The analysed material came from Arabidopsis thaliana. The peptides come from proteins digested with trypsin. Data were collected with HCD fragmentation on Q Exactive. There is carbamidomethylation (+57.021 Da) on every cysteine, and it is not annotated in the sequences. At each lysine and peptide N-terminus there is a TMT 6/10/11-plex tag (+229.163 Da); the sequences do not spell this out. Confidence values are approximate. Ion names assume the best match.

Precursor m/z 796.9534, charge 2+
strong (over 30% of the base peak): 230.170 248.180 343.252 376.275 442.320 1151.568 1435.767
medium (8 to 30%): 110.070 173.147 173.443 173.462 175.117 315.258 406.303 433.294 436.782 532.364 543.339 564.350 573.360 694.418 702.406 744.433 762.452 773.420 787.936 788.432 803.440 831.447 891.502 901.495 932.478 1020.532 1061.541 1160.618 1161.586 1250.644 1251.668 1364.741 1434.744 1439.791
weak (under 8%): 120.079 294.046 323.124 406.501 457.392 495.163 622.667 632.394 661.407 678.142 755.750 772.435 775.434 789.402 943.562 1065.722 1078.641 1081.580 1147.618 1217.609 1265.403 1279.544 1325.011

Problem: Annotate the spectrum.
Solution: y1 at 376.275 | y2 at 433.294 | y3 at 532.364 | y4 at 661.407 | y5 at 762.452 | y6 at 891.502 | y7 at 1020.532 | y8 at 1151.568 | y9 at 1250.644 | b1 at 343.252 | b2 at 442.320 | b3 at 573.360 | b4 at 702.406 | b5 at 831.447 | b6 at 932.478 | b7 at 1061.541 | b8 at 1160.618 | b9 at 1217.609 | y5-H2O at 744.433 | a1 at 315.258 | precursor-H2O++ at 787.936 | precursor-NH3++ at 788.432 | whole tag at 230.170

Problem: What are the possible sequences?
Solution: LVMEETEVGK [very strong, 99%]

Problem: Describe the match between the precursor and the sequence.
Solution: The deviation from the calculated m/z of 796.9521 is +1.6 ppm.